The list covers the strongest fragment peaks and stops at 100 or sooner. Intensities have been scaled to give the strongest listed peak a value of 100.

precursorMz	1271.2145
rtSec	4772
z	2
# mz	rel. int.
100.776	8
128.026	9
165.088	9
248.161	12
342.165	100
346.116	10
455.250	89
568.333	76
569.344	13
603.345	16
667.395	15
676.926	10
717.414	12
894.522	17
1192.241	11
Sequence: (+42.01)-VEAILVNIFGGIVNC(+57.02)AIIANGITK (toss-up)
Annotated peaks:
248.16,y2
342.17,b3
346.12,internal NC(+57.02)A
455.25,b4
568.33,b5
603.35,y6
667.40,b6
894.52,b8

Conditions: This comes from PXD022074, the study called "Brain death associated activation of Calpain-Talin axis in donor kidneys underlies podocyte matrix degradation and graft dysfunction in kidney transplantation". Source organism: Homo sapiens. Protease: trypsin. Spectra from Q Exactive HF.